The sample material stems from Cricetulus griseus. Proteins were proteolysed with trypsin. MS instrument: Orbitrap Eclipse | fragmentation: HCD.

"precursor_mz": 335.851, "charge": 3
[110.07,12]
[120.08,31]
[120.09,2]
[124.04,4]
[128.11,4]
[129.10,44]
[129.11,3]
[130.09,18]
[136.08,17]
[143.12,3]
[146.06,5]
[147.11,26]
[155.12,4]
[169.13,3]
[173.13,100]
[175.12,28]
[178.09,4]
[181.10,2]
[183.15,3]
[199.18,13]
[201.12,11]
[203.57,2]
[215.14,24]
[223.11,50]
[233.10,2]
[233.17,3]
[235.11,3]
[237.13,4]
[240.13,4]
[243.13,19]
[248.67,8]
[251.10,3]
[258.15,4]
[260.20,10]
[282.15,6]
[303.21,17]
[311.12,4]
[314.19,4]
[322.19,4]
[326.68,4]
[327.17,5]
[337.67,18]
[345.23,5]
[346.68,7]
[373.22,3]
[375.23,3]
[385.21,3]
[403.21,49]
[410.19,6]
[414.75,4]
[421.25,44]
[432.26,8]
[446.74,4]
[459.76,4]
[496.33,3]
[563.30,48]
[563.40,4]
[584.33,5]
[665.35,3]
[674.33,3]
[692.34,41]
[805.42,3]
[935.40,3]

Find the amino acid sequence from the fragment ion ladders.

The neutral mass is 1004.531 Da for the 3+ precursor at m/z 335.851.

The y series is read from the C-terminus and starts from water plus a proton (19.018):
y1 175.12: +156.10 = R
y2 303.21: +128.09 = K
y3 432.26: +129.05 = E
y4 563.30: +131.04 = M
y5 692.34: +129.04 = E
y6 805.42: +113.08 = L/I
MH+ minus the last y ion: 200.12 = a gap that could be L/I + S, or T + V

These singly charged ions give only part of the sequence: (200.12 Da)LEMEKR. Read L as L or I.

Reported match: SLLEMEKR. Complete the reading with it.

SL accounts for the 200.12 gap (calc. 200.116).
Total: 1004.532 Da calculated, 1004.531 Da from the precursor.

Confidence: secure, 99%
Ions assigned: 173.13 [a2]; 403.21 [y6^2+]; 563.30 [y4]; 692.34 [y5]; 175.12 [y1]; 215.14 [int LE-CO]; 243.13 [int LE]; 337.67 [y5-H2O^2+]; 303.21 [y2]; 201.12 [b2]; 432.26 [y3]; 346.68 [y5^2+]; 282.15 [y4^2+]; 240.13 [int EK-H2O]; 459.76 [y7^2+]; 258.15 [int EK]; 129.11 [imm R]; 674.33 [y5-H2O]; 805.42 [y6]